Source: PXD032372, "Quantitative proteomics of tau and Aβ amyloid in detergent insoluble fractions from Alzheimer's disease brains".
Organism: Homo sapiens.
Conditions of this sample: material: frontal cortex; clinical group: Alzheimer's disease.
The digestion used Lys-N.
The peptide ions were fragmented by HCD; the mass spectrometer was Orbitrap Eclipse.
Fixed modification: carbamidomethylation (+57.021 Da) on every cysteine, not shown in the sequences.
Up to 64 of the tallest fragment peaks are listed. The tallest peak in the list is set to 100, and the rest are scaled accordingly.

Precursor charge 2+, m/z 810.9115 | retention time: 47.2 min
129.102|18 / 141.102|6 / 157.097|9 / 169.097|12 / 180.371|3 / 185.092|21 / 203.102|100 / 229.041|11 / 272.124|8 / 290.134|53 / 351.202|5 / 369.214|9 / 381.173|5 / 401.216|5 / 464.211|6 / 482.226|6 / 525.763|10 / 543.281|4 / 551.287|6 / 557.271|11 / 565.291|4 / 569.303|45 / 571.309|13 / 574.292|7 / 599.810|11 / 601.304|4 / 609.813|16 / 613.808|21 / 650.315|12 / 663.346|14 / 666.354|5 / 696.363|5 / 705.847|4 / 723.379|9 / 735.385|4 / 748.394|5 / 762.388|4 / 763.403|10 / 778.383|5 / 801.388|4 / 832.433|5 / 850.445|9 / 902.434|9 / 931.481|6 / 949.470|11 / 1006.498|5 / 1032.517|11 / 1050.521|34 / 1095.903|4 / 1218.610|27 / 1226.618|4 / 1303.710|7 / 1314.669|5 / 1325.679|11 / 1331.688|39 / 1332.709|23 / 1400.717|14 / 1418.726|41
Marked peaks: 203.102 y2 +PS, 290.134 y3 +S, 571.309 y6 +PAI, 401.216 b5, 569.303 b7 +PA, 666.354 b8 +P, 723.379 b9 +G, 949.470 b11 +PE, 1050.521 b12 +T, 525.763 b12^2+, 574.292 b13^2+ +P, 1218.610 b14 +A, 609.813 b14^2+, 1331.688 b15 +I, 1418.726 b16 +S, 185.092 y2-18, 272.124 y3-18, 551.287 b7-18, 1032.517 b12-18, 565.291 b13-18^2+, 1314.669 b15-17, 1400.717 b16-18, 141.102 int. PA-28, 169.097 int. PA, 369.214 int. PAIS, 381.173 int. PGPE, 482.226 int. PGPET
Potential peptides: {"KAGGSPAPGPETPAISPS": "almost certain"}
Molecular formula: C70H113N19O25; Theoretical neutral mass: 1619.8155 Da; Error: -4.3 ppm; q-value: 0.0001; Neutral mass: 1619.808 Da; Stretches of unproven order: K1-S5, P6-A7, P10-E11, P17-S18